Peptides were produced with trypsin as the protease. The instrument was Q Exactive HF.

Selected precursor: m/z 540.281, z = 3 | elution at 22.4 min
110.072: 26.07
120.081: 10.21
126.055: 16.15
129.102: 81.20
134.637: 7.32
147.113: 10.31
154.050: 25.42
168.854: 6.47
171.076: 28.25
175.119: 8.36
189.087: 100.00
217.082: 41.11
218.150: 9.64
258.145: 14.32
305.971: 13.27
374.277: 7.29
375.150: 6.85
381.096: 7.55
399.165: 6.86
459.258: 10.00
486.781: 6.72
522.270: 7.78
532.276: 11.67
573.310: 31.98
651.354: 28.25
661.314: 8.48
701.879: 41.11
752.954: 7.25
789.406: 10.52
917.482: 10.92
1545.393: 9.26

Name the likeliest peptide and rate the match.
SETGVLDKKEGEQAK, 99%

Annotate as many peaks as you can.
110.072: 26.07 [?]
120.081: 10.21 [?]
126.055: 16.15 [?]
129.102: 81.20 [y1-H2O]
134.637: 7.32 [?]
147.113: 10.31 [y1]
154.050: 25.42 [?]
168.854: 6.47 [?]
171.076: 28.25 [?]
175.119: 8.36 [?]
189.087: 100.00 [a2]
217.082: 41.11 [b2]
218.150: 9.64 [y2]
258.145: 14.32 [int KE]
305.971: 13.27 [?]
374.277: 7.29 [?]
375.150: 6.85 [b4]
381.096: 7.55 [?]
399.165: 6.86 [?]
459.258: 10.00 [y8++]
486.781: 6.72 [?]
522.270: 7.78 [?]
532.276: 11.67 [y5]
573.310: 31.98 [y10++]
651.354: 28.25 [y12++]
661.314: 8.48 [y6]
701.879: 41.11 [y13++]
752.954: 7.25 [?]
789.406: 10.52 [y7]
917.482: 10.92 [?]
1545.393: 9.26 [?]

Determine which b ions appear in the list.
b2 and b4.

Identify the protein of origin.
Volume-regulated anion channel subunit LRRC8A (LRRC8A, Q8IWT6), residues 227 to 241.

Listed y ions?
y1, y2, y5, y6, y7, y8, y10, y12 and y13.